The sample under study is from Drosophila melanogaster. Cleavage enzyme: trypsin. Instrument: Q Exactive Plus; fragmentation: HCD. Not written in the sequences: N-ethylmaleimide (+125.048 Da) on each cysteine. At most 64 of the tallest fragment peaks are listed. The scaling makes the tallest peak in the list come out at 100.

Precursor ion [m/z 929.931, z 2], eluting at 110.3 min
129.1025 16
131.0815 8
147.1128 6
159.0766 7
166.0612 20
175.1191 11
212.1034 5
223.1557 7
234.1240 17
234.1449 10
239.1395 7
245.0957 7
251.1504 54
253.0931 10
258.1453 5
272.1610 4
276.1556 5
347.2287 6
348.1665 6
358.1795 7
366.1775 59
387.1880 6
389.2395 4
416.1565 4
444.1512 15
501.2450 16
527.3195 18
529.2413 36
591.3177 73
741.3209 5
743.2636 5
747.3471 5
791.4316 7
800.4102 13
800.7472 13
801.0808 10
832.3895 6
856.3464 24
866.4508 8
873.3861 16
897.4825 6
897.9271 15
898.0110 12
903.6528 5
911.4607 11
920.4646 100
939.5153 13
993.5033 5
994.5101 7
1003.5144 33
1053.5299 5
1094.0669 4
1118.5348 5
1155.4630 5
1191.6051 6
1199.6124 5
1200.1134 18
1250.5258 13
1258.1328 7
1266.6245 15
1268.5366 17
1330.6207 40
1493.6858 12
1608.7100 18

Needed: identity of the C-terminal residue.
Lysine (K).

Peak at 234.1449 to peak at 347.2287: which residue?
With a residue mass of 113.0841, leucine or isoleucine (L/I) matches the gap of 113.0838.

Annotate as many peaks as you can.
129.1025 = y1-H2O | 147.1128 = y1 | 223.1557 = a2 | 234.1449 = y2 | 245.0957 = internal PM[+15.9949] | 251.1504 = b2 | 253.0931 = internal HD | 347.2287 = y3 | 348.1665 = b3-H2O | 358.1795 = internal IPM[+15.9949] | 366.1775 = b3 | 416.1565 = internal HDY | 501.2450 = a4 | 527.3195 = y5-CH4SO | 529.2413 = b4 | 591.3177 = y5 | 741.3209 = b6 | 747.3471 = y13²⁺ | 791.4316 = y7 | 856.3464 = b7 | 873.3861 = y15²⁺ | 897.9271 = prec-CH4SO²⁺ | 939.5153 = y9-CH4SO | 1003.5144 = y9 | 1118.5348 = y10 | 1155.4630 = b10 | 1250.5258 = b11-H2O | 1266.6245 = y12-CH4SO | 1268.5366 = b11 | 1330.6207 = y12 | 1493.6858 = y13 | 1608.7100 = y14

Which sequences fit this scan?
#1 IHDYPDDPDSIPM[+15.9949]ISK (99%)

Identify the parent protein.
Structural maintenance of chromosomes protein (SMC3, Q24098), residues 629 to 644 (shared; other genes: 2).

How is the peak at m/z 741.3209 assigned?
Assignment for m/z 741.3209: b6, i.e. the first 6 residues (IHDYPD), charge 1+.

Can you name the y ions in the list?
y1, y2, y3, y5, y7, y9, y10, y12, y13, y14 and y15.